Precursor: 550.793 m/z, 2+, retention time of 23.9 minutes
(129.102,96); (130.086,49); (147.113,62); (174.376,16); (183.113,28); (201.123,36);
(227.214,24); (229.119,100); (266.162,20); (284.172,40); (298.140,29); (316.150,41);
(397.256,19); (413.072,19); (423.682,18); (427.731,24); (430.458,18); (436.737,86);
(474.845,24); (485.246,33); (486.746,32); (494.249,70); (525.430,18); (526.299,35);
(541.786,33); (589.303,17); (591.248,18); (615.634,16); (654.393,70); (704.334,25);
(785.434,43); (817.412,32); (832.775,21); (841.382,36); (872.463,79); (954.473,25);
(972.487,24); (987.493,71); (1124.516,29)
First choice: LDSMKELHK
P(correct): 99%
Modified residues: none | Elemental formula: C47H81N13O15S | Calculated mass: 1099.5696 Da | Explained intensity: 76% | Backbone bonds with an ion: 8 of 8 | From protein: PAX3- and PAX7-binding protein 1 (PAXBP1, Q9Y5B6) | Location: 399-407 | Species: Homo sapiens | Observed mass: 1099.571 Da
Peak annotations:
y1-H2O 129.10
y1-NH3 130.09
y1 147.11
a2 201.12
b2 229.12
y2-H2O 266.16
y2 284.17
b3-H2O 298.14
b3 316.15
y3 397.26
y7-H2O++ 427.73
y7++ 436.74
y8-H2O++ 485.25
y8++ 494.25
y4 526.30
parent-H2O++ 541.79
y5 654.39
b6 704.33
y6 785.43
b7 817.41
y7 872.46
b8 954.47
y8 987.49

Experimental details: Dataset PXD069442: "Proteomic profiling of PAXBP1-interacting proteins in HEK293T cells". Sample origin: Homo sapiens. Sample details: strain: HEK293T; material: cells; extract: in-gel tryptic digest of gel slices. The proteins were cleaved with trypsin. MS2 spectra: HCD, acquired on Orbitrap Fusion.